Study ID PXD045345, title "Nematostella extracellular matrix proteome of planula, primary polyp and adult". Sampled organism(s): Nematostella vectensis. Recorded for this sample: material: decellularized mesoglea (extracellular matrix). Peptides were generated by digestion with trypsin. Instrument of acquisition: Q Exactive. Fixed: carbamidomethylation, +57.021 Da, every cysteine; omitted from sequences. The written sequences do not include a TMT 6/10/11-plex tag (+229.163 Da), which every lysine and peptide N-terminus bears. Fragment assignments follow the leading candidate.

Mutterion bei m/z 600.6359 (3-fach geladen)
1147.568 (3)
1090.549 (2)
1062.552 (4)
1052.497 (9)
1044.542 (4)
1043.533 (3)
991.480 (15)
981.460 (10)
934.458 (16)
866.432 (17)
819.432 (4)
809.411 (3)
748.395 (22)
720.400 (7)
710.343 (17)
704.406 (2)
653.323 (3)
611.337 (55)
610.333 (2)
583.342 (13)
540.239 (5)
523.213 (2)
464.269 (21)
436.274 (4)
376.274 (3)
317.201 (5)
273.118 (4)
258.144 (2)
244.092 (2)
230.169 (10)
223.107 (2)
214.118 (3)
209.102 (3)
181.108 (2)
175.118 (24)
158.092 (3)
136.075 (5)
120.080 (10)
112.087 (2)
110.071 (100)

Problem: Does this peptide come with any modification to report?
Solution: No reportable modification.

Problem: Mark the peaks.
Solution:
| m/z | ion |
|---|---|
| 175.118 | y1+ +R |
| 540.239 | y4+ +SYD |
| 653.323 | y5+ +L |
| 710.343 | y6+ +G |
| 809.411 | y7+ +V |
| 866.432 | y8+ +G |
| 981.460 | y9+ +D |
| 1052.497 | y10+ +A |
| 317.201 | b1+ +S |
| 464.269 | b2+ +F |
| 611.337 | b3+ +F |
| 748.395 | b4+ +H |
| 819.432 | b5+ +A |
| 934.458 | b6+ +D |
| 991.480 | b7+ +G |
| 1090.549 | b8+ +V |
| 1147.568 | b9+ +G |
| 158.092 | y1-NH3+ |
| 273.118 | y2-NH3+ |
| 523.213 | y4-NH3+ |
| 436.274 | a2+ |
| 583.342 | a3+ |
| 720.400 | a4+ |
| 1062.552 | a8+ |
| 181.108 | internal-HA-CO |
| 209.102 | internal-HA |
| 214.118 | internal-GVG |
| 244.092 | internal-ADG |
| 258.144 | internal-GLS |
| 110.071 | imm(H) |
| 112.087 | imm(R-NH3) |
| 120.080 | imm(F) |
| 136.075 | imm(Y) |
| 230.169 | cleaved tag |

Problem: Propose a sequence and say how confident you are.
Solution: SFFHADGVGLSYDR
Est. probability: 0.99